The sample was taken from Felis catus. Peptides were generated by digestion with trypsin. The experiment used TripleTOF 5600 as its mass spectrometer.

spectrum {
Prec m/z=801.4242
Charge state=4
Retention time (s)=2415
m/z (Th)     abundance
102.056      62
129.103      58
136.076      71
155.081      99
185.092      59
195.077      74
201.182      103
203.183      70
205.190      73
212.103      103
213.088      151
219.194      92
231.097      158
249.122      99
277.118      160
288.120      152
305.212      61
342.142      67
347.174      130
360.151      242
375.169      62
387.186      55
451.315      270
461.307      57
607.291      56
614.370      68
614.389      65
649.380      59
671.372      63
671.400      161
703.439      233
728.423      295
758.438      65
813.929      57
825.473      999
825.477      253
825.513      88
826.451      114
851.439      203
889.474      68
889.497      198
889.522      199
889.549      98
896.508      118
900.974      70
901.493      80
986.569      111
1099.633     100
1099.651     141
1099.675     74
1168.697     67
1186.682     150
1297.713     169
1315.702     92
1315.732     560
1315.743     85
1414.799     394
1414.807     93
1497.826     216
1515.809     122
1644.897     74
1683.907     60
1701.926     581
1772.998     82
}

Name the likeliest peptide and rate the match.
[iTRAQ8plex]-RLEWPLSEVTEGVFETEAPGGYK[iTRAQ8plex]
Posterior probability: 99%

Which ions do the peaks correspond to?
{"b12": 1701.926, "b8": 1315.732, "b9": 1414.799, "y4": 728.423, "y1": 451.315, "y5": 825.477, "b3": 703.439, "b10-H2O": 1497.826, "b4": 889.522, "b8-H2O": 1297.713, "y3": 671.400, "FE internal": 277.118, "TE internal": 231.097, "TEG internal": 288.120, "TE-H2O internal": 213.088, "b7": 1186.682, "b6": 1099.651, "y6": 896.508, "b5": 986.569, "PGG internal": 212.103, "PG internal": 155.081, "FE-CO internal": 249.122, "b11": 1644.897, "Y immonium": 136.076, "b7-H2O": 1168.697, "b10^2+": 758.438, "y2": 614.389, "E immonium": 102.056, "PGGY internal": 375.169, "whole tag": 305.212, "b12-H2O": 1683.907, "b1": 461.307, "b11-H2O^2+": 813.929, "VTEG internal": 387.186}

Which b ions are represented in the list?
b1, b3, b4, b5, b6, b7, b8, b9, b10, b11 and b12.

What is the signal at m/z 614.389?
m/z: 614.389 | Ion: y2 | Description: the last 2 residues (YK), charge 1+

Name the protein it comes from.
VOC domain-containing protein (CALB2, A0ABI8ANG1), residues 109 to 131.